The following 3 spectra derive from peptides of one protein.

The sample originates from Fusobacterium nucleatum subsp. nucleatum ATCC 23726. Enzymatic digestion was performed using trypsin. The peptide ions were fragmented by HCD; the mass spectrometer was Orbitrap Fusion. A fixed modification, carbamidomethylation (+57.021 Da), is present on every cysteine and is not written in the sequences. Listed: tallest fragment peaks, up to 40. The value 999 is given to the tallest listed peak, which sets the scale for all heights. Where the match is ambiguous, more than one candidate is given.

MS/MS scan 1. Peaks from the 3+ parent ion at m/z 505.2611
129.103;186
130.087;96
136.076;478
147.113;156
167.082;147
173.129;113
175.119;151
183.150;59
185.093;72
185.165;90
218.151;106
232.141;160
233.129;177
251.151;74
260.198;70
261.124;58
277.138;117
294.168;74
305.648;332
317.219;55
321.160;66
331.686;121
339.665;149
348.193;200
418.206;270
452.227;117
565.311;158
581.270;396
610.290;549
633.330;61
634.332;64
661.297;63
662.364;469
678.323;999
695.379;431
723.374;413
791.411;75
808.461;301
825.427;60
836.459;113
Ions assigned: 175.119 = y(1) +R | 232.141 = y(2) +G | 418.206 = y(4) +GE | 581.270 = y(5) +Y | 678.323 = y(6) +P | 339.665 = y(6)^2+ | 791.411 = y(7) +L | 294.168 = b(2) +RH | 277.138 = b(4)^2+ +MQ | 610.290 = b(5) +G | 305.648 = b(5)^2+ | 723.374 = b(6) +L | 836.459 = b(7) +L | 661.297 = y(6)-NH3 | 695.379 = a(6) | 808.461 = a(7) | 233.129 = int(PY-CO) | 261.124 = int(PY) | 136.076 = immonium Y
Best hit: RHMQGLLPYGEGR (99%)

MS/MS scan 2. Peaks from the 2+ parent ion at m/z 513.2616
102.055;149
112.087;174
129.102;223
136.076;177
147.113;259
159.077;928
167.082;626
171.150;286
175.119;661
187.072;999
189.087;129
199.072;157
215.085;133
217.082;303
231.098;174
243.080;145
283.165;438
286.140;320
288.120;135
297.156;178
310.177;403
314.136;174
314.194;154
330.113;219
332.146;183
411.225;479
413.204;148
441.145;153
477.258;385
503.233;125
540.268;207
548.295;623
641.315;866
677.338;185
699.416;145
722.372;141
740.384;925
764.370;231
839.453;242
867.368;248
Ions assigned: 147.113 = y(1) +K | 310.177 = y(2) +Y | 411.225 = y(3) +T | 540.268 = y(4) +E | 641.315 = y(5) +T | 740.384 = y(6) +V | 839.453 = y(7) +V | 187.072 = b(2) +DA | 286.140 = b(3) +V | 129.102 = y(1)-H2O | 722.372 = y(6)-H2O | 159.077 = a(2) | 231.098 = int(TE) | 314.136 = int(TET-H2O) | 332.146 = int(TET) | 102.055 = immonium E | 136.076 = immonium Y
Best hit: DAVVTETYK (99%)

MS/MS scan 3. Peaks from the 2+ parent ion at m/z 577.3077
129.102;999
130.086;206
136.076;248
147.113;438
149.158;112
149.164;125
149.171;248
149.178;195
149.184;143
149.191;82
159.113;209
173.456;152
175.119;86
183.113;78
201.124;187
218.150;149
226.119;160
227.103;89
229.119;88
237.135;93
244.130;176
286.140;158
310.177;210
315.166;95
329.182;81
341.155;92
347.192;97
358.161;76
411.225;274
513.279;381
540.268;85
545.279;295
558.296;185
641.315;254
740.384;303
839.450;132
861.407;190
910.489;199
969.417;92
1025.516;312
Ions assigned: 147.113 = y(1) +K | 310.177 = y(2) +Y | 411.225 = y(3) +T | 540.268 = y(4) +E | 641.315 = y(5) +T | 740.384 = y(6) +V | 839.450 = y(7) +V | 910.489 = y(8) +A | 1025.516 = y(9) +D | 244.130 = b(2) +KD | 315.166 = b(3) +A | 129.102 = y(1)-H2O | 130.086 = y(1)-NH3 | 226.119 = b(2)-H2O | 227.103 = b(2)-NH3 | 183.113 = int(VT-H2O) | 201.124 = int(VT) | 286.140 = int(DAV) | 136.076 = immonium Y
Best hit: KDAVVTETYK (99%)

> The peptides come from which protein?
Large ribosomal subunit protein bL35 (rpmI, Q8RGH1).

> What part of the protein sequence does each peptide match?
KDAVVTETYK (46-55), DAVVTETYK (47-55), RHMQGLLPYGEGR (56-68).

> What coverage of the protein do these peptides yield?
They cover 23 of 68 residues (34%).